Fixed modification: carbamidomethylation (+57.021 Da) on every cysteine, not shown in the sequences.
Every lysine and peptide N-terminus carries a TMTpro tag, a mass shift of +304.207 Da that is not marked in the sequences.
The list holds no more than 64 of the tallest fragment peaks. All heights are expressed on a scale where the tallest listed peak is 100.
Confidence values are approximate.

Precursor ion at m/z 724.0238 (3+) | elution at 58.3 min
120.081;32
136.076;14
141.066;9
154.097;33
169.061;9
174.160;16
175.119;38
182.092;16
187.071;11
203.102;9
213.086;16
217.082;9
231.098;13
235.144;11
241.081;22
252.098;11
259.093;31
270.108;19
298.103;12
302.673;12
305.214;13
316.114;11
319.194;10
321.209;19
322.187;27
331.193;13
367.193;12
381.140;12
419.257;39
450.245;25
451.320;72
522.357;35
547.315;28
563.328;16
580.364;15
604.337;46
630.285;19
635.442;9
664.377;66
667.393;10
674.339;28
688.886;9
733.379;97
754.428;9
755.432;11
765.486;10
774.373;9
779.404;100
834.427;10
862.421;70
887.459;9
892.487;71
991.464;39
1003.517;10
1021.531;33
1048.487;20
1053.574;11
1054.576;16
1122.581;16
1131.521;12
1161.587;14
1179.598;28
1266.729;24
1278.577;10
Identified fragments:
779.404,y6
733.379,b4
892.487,y7
862.421,b5
664.377,y5
604.337,b3
419.257,b1
991.464,b6
175.119,y1
1021.531,y8
120.081,imm(F)
259.093,internal EE
547.315,b2
1179.598,y10
322.187,y2
450.245,y3
241.081,internal EE-H2O
1048.487,b7
563.328,y4
213.086,internal TE-H2O
1122.581,y9
1161.587,y10-H2O
231.098,internal TE
305.214,cleaved tag
298.103,internal GEE-H2O
1131.521,b8-H2O
187.071,internal GE
316.114,internal GEE
1278.577,b9
1003.517,y8-H2O
834.427,a5
217.082,internal DT
169.061,internal GE-H2O
203.102,internal TE-CO
Candidate: NQGEEEGTEIDTLQFR (0.99)
Elemental formula: C85[13C]7H145N23[15N]2O35; Theoretical neutral mass: 2169.0510 Da; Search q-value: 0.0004; Residues whose order the peaks leave open: none

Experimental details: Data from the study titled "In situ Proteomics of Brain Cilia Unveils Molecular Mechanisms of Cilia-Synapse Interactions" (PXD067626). The sample is from Mus musculus. Sample conditions: extract: streptavidin-enriched biotinylated proteins; fraction: fraction 1. The digestion used trypsin. Spectra were acquired by HCD fragmentation.